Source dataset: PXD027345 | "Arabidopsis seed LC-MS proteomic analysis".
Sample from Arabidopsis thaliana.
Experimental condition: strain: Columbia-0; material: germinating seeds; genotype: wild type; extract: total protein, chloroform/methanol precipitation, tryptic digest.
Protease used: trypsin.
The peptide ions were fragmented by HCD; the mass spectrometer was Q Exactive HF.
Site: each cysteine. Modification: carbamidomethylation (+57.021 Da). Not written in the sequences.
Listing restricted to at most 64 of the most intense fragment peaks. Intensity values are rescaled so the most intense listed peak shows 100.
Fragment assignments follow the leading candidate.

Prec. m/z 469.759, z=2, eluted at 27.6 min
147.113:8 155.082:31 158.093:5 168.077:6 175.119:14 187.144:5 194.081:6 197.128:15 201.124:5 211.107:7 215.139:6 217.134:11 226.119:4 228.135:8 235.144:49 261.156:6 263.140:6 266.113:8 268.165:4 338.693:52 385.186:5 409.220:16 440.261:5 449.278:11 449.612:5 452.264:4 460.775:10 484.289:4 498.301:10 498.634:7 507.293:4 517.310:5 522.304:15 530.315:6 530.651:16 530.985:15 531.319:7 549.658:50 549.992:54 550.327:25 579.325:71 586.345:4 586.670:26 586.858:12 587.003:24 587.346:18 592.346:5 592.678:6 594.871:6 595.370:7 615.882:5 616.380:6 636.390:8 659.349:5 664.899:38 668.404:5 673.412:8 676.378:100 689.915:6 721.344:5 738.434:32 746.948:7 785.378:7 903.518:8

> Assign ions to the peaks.
ion	m/z
y6	676.378
y5	579.325
y6++	338.693
a2	235.144
y3	409.220
y4	522.304
y1	175.119
b2	263.140
y1-NH3	158.093
y6-NH3	659.349
internal-PGI	268.165

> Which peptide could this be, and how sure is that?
{"YVPGISFR": 0.99}

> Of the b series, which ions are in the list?
b2.

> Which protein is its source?
Beta-galactosidase 3 (BGAL3, Q9SCV9), residues 140 to 147 (shared; other genes: 1).

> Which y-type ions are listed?
y1, y3, y4, y5 and y6.